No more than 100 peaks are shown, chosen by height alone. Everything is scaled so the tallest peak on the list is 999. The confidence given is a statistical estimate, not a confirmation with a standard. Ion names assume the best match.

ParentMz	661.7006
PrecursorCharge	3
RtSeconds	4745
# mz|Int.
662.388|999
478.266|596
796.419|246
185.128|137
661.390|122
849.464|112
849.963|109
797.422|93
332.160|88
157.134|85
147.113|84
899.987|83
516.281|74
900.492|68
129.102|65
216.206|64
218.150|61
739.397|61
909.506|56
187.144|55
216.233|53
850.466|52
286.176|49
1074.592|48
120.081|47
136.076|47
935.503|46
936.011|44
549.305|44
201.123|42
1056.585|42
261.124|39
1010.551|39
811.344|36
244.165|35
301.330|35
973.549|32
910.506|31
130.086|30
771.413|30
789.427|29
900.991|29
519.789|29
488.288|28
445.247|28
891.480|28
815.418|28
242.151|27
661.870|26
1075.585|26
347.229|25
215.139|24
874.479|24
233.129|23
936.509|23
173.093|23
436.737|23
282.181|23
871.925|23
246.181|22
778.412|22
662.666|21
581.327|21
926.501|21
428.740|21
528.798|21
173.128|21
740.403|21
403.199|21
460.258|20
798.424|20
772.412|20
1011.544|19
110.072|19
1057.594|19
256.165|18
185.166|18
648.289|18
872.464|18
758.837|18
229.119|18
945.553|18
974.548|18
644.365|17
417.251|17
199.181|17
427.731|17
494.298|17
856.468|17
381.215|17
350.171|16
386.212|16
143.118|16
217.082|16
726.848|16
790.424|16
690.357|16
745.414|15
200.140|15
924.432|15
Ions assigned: 147.113 y(1)+, 246.181 y(2)+, 347.229 y(3)+, 494.298 y(4)+, 581.327 y(5)+, 739.397 y(7)+, 796.419 y(8)+, 909.506 y(9)+, 1010.551 y(10)+, 849.464 y(16)++, 899.987 y(17)++, 935.503 y(18)++, 185.128 b(2)+, 286.176 b(3)+, 874.479 b(8)+, 973.549 b(9)+, 1074.592 b(10)+, 129.102 y(1)-H2O+, 130.086 y(1)-NH3+, 778.412 y(8)-H2O+, 926.501 y(18)-H2O++, 856.468 b(8)-H2O+, 428.740 b(8)-H2O++, 478.266 b(9)-H2O++, 1056.585 b(10)-H2O+, 528.798 b(10)-H2O++, 157.134 a(2)+, 945.553 a(9)+, 173.093 internal AT, 173.128 internal TV-CO, 187.144 internal TL-CO, 201.123 internal TV, 215.139 internal TL, 120.081 immonium F, 136.076 immonium Y, 740.403 y(7)+ isotope, 797.422 y(8)+ isotope, 798.424 y(8)+ 2nd isotope, 849.963 y(16)++ isotope, 850.466 y(16)++ 2nd isotope, 900.492 y(17)++ isotope, 900.991 y(17)++ 2nd isotope, 910.506 y(9)+ isotope, 936.011 y(18)++ isotope, 936.509 y(18)++ 2nd isotope, 974.548 b(9)+ isotope, 1057.594 b(10)-H2O+ isotope
Ranked matches:
* IATPARYTVTLGGTSFTVK	99%
Modified residues: none; Molecular formula: C90H147N23O27; Calculated mass: 1982.0837 Da; Intensity explained: 53%; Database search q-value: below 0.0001; From protein: Protein FAM210A (Fam210a, Q8BGY7); Position in protein: 197-215; Observed mass: 1982.080 Da

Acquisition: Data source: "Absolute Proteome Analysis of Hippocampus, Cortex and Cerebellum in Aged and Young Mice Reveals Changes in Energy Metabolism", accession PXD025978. Sample source (organism): Mus musculus. The sample: strain: C57BL/10J; extract: SDS lysate, MED FASP LysC and trypsin digest. Proteins were cut into peptides with trypsin. Tandem mass spectra were obtained on Q Exactive HF by means of HCD fragmentation.